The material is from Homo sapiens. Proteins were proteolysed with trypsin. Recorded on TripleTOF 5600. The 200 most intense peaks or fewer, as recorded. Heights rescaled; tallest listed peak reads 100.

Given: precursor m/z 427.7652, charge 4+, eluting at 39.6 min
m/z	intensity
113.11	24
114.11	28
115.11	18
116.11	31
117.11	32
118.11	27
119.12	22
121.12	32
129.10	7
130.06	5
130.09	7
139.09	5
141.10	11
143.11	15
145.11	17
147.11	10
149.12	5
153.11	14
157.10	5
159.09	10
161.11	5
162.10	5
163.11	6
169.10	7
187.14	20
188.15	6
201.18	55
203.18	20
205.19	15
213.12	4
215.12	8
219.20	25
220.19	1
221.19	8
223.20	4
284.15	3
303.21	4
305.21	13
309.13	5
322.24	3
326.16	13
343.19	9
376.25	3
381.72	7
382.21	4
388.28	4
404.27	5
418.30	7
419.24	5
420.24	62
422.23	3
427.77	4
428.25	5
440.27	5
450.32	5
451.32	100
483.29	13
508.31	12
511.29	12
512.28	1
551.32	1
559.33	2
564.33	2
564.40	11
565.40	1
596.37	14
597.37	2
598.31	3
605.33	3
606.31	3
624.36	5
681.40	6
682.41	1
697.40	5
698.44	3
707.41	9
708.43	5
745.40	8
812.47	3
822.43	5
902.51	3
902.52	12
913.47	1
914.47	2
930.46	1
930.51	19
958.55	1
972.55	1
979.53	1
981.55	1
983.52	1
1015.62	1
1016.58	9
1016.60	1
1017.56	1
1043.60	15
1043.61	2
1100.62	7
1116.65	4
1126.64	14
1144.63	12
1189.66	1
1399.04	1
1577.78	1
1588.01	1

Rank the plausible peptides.
(itraq8)-DWRPAITIK(itraq8) (confidence 0.99)

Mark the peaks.
113.11 -> reporter; 114.11 -> reporter; 115.11 -> reporter; 116.11 -> reporter; 117.11 -> reporter; 118.11 -> reporter; 119.12 -> reporter; 121.12 -> reporter; 305.21 -> cleaved tag; 381.72 -> b_3 2+; 420.24 -> b_1; 427.77 -> p 4+; 451.32 -> y_1; 564.40 -> y_2; 565.40 -> y_2 isotope; 606.31 -> b_2; 745.40 -> b_3-NH3; 902.51 -> a_5; 913.47 -> b_5-NH3; 930.51 -> b_5; 1043.60 -> b_6; 1116.65 -> a_7; 1126.64 -> b_7-H2O; 1144.63 -> b_7

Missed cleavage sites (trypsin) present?
No missed cleavages.

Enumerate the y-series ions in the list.
y1 and y2.

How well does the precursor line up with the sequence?
Compared with the calculated m/z (427.7646), the error amounts to +1.4 ppm.